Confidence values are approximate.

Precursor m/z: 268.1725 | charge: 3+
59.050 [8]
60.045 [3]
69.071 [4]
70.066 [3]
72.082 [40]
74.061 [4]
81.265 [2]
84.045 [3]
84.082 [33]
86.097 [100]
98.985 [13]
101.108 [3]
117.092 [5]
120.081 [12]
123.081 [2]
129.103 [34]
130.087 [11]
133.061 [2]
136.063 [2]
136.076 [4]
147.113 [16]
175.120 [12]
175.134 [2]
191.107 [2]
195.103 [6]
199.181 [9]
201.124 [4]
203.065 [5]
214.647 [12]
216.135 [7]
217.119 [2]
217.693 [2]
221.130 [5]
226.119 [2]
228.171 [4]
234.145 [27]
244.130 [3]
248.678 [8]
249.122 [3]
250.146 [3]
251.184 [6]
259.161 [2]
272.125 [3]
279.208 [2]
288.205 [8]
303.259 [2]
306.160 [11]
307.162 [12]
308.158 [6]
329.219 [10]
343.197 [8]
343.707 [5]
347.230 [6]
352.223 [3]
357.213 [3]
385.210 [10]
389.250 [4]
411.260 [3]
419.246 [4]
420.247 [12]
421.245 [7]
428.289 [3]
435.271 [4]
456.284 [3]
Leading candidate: VKDILSK 0.99
Monoisotopic mass: 801.4960 Da; Mass error: -0.4 ppm; Bond coverage: 6 of 6; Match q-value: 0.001; Species: Homo sapiens; Order taken from the database: none
Peak assignments:
59.050 [8] <n/a>
60.045 [3] <immonium S>
69.071 [4] <n/a>
70.066 [3] <n/a>
72.082 [40] <immonium V>
74.061 [4] <y1++>
81.265 [2] <n/a>
84.045 [3] <n/a>
84.082 [33] <immonium K-NH3>
86.097 [100] <immonium L/I>
98.985 [13] <n/a>
101.108 [3] <immonium K>
117.092 [5] <n/a>
120.081 [12] <n/a>
123.081 [2] <n/a>
129.103 [34] <y1-H2O+>
130.087 [11] <y1-NH3+>
133.061 [2] <n/a>
136.063 [2] <n/a>
136.076 [4] <n/a>
147.113 [16] <y1+>
175.120 [12] <n/a>
175.134 [2] <n/a>
191.107 [2] <n/a>
195.103 [6] <n/a>
199.181 [9] <n/a>
201.124 [4] <int. LS>
203.065 [5] <n/a>
214.647 [12] <n/a>
216.135 [7] <y2-H2O+>
217.119 [2] <y2-NH3+>
217.693 [2] <n/a>
221.130 [5] <n/a>
226.119 [2] <n/a>
228.171 [4] <b2+>
234.145 [27] <y2+>
244.130 [3] <int. KD>
248.678 [8] <n/a>
249.122 [3] <n/a>
250.146 [3] <n/a>
251.184 [6] <n/a>
259.161 [2] <n/a>
272.125 [3] <n/a>
279.208 [2] <n/a>
288.205 [8] <n/a>
303.259 [2] <n/a>
306.160 [11] <n/a>
307.162 [12] <n/a>
308.158 [6] <n/a>
329.219 [10] <y3-H2O+>
343.197 [8] <b3+>
343.707 [5] <y6-NH3++>
347.230 [6] <y3+>
352.223 [3] <y6++>
357.213 [3] <int. KDI>
385.210 [10] <n/a>
389.250 [4] <n/a>
411.260 [3] <n/a>
419.246 [4] <n/a>
420.247 [12] <n/a>
421.245 [7] <n/a>
428.289 [3] <a4+>
435.271 [4] <n/a>
456.284 [3] <b4+>

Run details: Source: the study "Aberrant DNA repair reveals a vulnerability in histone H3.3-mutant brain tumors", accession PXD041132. The sample was taken from Homo sapiens. Experimental condition: strain: U2OS; material: cells (histone gel bands from total extract). The digesting enzyme was trypsin. MS2 spectra: HCD, acquired on Q Exactive HF.